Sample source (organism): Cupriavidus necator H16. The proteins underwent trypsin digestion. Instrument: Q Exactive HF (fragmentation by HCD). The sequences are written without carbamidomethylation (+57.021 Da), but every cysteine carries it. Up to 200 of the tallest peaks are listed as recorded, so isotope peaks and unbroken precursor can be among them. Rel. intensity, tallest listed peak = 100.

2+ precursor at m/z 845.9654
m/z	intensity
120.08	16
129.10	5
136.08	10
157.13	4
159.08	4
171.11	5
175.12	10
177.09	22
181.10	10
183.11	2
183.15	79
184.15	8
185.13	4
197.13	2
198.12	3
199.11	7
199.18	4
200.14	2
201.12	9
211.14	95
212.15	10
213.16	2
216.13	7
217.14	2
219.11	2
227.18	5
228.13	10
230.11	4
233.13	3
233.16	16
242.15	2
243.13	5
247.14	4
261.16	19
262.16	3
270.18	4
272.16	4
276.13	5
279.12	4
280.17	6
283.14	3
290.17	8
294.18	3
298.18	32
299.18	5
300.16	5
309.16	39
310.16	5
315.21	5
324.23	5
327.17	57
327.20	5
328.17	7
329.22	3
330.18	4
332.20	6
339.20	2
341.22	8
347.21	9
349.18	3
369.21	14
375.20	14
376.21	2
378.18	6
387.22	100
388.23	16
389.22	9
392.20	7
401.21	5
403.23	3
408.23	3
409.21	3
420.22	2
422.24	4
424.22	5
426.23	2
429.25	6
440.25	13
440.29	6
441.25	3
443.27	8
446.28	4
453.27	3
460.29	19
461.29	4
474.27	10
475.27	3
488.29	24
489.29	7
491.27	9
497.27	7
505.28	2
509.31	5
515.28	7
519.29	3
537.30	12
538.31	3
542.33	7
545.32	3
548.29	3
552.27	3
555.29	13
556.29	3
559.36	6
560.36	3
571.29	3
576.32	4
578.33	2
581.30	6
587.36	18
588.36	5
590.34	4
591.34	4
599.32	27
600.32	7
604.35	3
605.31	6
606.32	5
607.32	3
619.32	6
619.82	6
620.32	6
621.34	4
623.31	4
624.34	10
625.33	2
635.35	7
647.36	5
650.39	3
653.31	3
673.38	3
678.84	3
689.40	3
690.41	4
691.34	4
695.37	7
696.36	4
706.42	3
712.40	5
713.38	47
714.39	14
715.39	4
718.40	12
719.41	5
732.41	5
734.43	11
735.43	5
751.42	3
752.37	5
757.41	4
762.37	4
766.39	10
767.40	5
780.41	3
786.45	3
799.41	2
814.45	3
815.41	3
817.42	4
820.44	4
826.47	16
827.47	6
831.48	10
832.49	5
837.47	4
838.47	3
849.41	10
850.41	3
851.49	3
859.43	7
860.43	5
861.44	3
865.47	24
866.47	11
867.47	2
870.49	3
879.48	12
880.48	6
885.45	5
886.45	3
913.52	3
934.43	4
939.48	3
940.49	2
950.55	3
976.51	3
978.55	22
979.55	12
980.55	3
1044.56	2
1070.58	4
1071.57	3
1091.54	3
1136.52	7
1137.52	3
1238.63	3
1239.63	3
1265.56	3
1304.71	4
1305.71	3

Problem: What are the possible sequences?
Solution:
1) LFAGVVFMLPTQPLSA - 99%

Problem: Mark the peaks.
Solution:
  120.08 F immonium
  159.08 y2-H2O
  177.09 y2
  228.13 internal AGV
  233.16 a2
  261.16 b2
  262.16 b2 M+1
  272.16 y3-H2O
  276.13 internal FAG
  280.17 internal PLS-H2O
  290.17 y3
  298.18 internal PLS
  299.18 internal PLS M+1
  309.16 internal PTQ-H2O
  310.16 internal PTQ-H2O M+1
  327.17 internal PTQ
  327.20 internal AGVV
  328.17 internal PTQ M+1
  332.20 b3
  339.20 internal QPL
  369.21 y4-H2O
  375.20 internal FAGV
  376.21 internal FAGV M+1
  378.18 internal VFM
  387.22 y4
  388.23 y4 M+1
  389.22 b4
  392.20 internal FML
  403.23 internal GVVF
  424.22 internal PTQP
  426.23 internal QPLS
  440.25 internal LPTQ
  460.29 a5
  461.29 a5 M+1
  488.29 b5
  489.29 b5 M+1
  491.27 internal VFML
  497.27 y5-H2O
  515.28 y5
  537.30 internal PTQPL
  538.31 internal PTQPL M+1
  559.36 a6
  560.36 a6 M+1
  587.36 b6
  588.36 b6 M+1
  624.34 internal PTQPLS
  695.37 y7-H2O
  696.36 y7-NH3
  713.38 y7
  714.39 y7 M+1
  734.43 b7
  735.43 b7 M+1
  826.47 y8
  827.47 y8 M+1
  837.47 a8
  838.47 a8 M+1
  865.47 b8
  866.47 b8 M+1
  867.47 b8 M+2
  950.55 a9
  978.55 b9
  979.55 b9 M+1
  980.55 b9 M+2
  1304.71 b12
  1305.71 b12 M+1

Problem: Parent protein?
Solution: SCP domain-containing protein (PHG342, Q7WX00), residues 321 to 336; the same sequence is also encoded elsewhere (other genes: 1).

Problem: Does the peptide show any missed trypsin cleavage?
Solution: There are none.